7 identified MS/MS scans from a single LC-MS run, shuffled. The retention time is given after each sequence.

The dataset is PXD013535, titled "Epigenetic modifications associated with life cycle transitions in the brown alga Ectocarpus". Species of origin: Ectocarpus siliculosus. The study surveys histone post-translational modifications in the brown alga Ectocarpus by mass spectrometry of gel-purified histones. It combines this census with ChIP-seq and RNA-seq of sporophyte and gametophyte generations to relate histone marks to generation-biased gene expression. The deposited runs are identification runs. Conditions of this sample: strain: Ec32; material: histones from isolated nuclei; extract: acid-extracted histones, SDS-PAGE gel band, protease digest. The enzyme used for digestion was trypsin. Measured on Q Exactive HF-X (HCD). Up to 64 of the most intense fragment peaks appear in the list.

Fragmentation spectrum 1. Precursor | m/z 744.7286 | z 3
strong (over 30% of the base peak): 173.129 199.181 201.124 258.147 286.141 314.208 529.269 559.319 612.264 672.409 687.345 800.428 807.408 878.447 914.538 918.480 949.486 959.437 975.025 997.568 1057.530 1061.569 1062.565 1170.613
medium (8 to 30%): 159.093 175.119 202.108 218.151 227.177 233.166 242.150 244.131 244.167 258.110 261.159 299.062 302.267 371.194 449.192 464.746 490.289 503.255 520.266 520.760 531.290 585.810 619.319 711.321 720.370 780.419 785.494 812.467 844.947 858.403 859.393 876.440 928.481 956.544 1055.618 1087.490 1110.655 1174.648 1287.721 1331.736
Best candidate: TSRDNLLQELLAASTEEITK, probability 0.99
Assigned peaks: [(949.486, "y(9)"), (1062.565, "y(10)"), (529.269, "b(9)++"), (1057.530, "b(9)"), (878.447, "y(8)"), (800.428, "b(7)"), (807.408, "y(7)"), (687.345, "b(6)"), (1170.613, "b(10)"), (928.481, "b(8)"), (720.370, "y(6)"), (464.746, "b(8)++"), (520.760, "b(9)-NH3++"), (520.266, "b(9)-H2O++"), (585.810, "b(10)++"), (371.194, "internal LQE"), (490.289, "y(4)")]
RT (min): 92.4

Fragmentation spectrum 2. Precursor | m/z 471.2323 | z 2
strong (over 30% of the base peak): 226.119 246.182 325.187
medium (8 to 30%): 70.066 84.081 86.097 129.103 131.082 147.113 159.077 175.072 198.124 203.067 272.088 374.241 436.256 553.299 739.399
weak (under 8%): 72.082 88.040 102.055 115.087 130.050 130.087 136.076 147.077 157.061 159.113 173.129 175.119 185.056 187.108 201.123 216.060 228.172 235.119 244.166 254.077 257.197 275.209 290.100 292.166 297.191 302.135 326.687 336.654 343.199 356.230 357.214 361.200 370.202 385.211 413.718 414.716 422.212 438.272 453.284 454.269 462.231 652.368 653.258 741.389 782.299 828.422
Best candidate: DSSVDYKK, probability 0.99
Assigned peaks: [(175.072, "a(2)"), (129.103, "y(1)-H2O"), (553.299, "y(4)"), (147.113, "y(1)"), (272.088, "b(3)-H2O"), (739.399, "y(6)"), (203.067, "b(2)"), (84.081, "imm. K-NH3"), (652.368, "y(5)"), (438.272, "y(3)"), (413.718, "y(7)++"), (275.209, "y(2)"), (88.040, "a(1)"), (370.202, "y(6)++"), (185.056, "b(2)-H2O"), (130.087, "y(1)-NH3"), (72.082, "imm. V"), (302.135, "internal SVD"), (462.231, "precursor-H2O++"), (136.076, "imm. Y"), (361.200, "y(6)-H2O++"), (290.100, "b(3)"), (257.197, "y(2)-H2O"), (326.687, "y(5)++")]
RT (min): 17.6

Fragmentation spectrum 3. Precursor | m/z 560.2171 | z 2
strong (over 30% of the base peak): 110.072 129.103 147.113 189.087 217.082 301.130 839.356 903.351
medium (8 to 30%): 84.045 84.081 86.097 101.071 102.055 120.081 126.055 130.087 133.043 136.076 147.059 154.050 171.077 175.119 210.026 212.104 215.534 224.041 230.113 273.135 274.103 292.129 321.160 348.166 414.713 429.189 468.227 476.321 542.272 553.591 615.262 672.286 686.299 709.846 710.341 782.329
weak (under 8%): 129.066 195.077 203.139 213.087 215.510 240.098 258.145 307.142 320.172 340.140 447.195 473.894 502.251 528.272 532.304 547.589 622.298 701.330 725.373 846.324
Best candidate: SEGC(cam)AM(ox)FC(pam)K, probability 0.90
Assigned peaks: [(189.087, "a(2)"), (129.103, "y(1)-H2O"), (217.082, "b(2)"), (903.351, "y(7)"), (147.113, "y(1)"), (839.356, "y(7)-CH4SO"), (84.081, "imm. K-NH3"), (120.081, "imm. F"), (321.160, "y(2)"), (686.299, "y(5)"), (468.227, "y(3)"), (130.087, "y(1)-NH3"), (84.045, "imm. E-H2O"), (133.043, "imm. C(cam)"), (615.262, "y(4)"), (102.055, "imm. E"), (274.103, "b(3)"), (782.329, "y(6)-CH4SO"), (846.324, "y(6)"), (622.298, "y(5)-CH4SO")]
RT (min): 25.9

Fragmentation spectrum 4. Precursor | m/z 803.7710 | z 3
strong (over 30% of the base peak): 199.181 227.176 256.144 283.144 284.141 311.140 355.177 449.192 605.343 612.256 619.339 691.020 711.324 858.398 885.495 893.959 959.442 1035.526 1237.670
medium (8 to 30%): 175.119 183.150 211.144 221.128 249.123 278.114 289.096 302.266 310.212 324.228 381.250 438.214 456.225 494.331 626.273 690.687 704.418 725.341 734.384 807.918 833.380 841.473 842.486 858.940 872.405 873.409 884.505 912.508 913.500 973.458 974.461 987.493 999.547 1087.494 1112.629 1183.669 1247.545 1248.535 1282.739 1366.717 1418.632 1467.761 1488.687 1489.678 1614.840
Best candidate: LLIPWATFTEPEVAHVGLYPR, probability 0.99
Assigned peaks: [(227.176, "b(2)"), (1237.670, "y(11)"), (199.181, "a(2)"), (619.339, "y(11)++"), (691.020, "y(18)+++ M+1"), (893.959, "y(16)++"), (605.343, "y(5)"), (355.177, "internal PWA"), (1035.526, "y(18)++"), (690.687, "y(18)+++"), (912.508, "y(8)"), (841.473, "y(7)"), (734.384, "y(13)++"), (1467.761, "y(13)"), (807.918, "y(14)++"), (1366.717, "y(12)"), (175.119, "y(1)"), (456.225, "internal PWAT"), (324.228, "internal LIP"), (1614.840, "y(14)")]
RT (min): 92.7

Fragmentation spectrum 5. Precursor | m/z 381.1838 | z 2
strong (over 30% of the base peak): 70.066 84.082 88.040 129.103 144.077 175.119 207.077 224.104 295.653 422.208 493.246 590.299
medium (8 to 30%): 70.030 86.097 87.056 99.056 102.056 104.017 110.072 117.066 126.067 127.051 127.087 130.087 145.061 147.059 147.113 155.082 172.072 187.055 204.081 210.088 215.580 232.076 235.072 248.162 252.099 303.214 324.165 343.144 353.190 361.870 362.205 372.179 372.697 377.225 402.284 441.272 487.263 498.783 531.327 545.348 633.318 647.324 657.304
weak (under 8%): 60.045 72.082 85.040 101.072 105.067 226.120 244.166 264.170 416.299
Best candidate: NGPAC(pam)TK, probability 0.90
Assigned peaks: [(295.653, "y(5)++"), (493.246, "y(4)"), (129.103, "y(1)-H2O"), (84.082, "imm. K-NH3"), (70.066, "imm. P"), (422.208, "y(3)"), (144.077, "a(2)"), (590.299, "y(5)"), (147.113, "y(1)"), (172.072, "b(2)"), (248.162, "y(2)"), (87.056, "a(1)"), (130.087, "y(1)-NH3"), (252.099, "b(3)-NH3"), (324.165, "y(6)++"), (343.144, "internal PAC(pam)"), (647.324, "y(6)"), (372.179, "precursor-H2O++"), (226.120, "internal GPA")]
RT (min): 15.8

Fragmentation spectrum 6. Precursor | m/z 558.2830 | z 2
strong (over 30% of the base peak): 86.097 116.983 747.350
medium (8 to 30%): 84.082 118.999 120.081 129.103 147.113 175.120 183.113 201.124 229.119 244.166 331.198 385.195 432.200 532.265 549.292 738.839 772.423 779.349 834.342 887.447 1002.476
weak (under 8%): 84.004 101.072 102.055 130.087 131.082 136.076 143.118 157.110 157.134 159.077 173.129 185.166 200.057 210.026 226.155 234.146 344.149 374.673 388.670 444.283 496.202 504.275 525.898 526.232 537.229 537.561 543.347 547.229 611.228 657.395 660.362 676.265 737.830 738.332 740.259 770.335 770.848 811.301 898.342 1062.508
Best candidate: LDDN(deam)NVISPK, probability 0.95
Assigned peaks: [(86.097, "imm. L/I"), (331.198, "y(3)"), (201.124, "a(2)"), (129.103, "y(1)-H2O"), (887.447, "y(8)"), (229.119, "b(2)"), (244.166, "y(2)"), (1002.476, "y(9)"), (147.113, "y(1)"), (84.082, "imm. K-NH3"), (772.423, "y(7)"), (444.283, "y(4)"), (657.395, "y(6)"), (226.155, "y(2)-H2O"), (130.087, "y(1)-NH3"), (344.149, "b(3)"), (543.347, "y(5)")]
RT (min): 38.3

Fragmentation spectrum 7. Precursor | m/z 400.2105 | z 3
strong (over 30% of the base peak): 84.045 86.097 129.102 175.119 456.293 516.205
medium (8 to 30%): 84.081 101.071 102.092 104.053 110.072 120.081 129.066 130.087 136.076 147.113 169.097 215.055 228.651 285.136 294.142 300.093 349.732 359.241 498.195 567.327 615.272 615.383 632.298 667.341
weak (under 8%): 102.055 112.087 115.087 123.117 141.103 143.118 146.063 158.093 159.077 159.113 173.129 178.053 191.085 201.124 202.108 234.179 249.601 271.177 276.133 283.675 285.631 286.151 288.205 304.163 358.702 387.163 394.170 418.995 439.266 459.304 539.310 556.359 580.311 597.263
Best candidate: ERN(deam)DVQPALR, probability 0.98
Assigned peaks: [(456.293, "y(4)"), (516.205, "b(4)"), (175.119, "y(1)"), (84.045, "imm. E-H2O"), (86.097, "imm. L/I"), (615.272, "b(5)"), (101.071, "imm. Q"), (228.651, "y(4)++"), (567.327, "y(5)-NH3"), (359.241, "y(3)"), (498.195, "b(4)-H2O"), (169.097, "internal PA"), (271.177, "y(2)-NH3"), (141.103, "internal PA-CO"), (286.151, "b(2)"), (158.093, "y(1)-NH3"), (439.266, "y(4)-NH3"), (288.205, "y(2)"), (102.055, "a(1)"), (112.087, "imm. R-NH3"), (249.601, "b(4)-H2O++"), (597.263, "b(5)-H2O"), (387.163, "internal RN(deam)D")]
RT (min): 26.4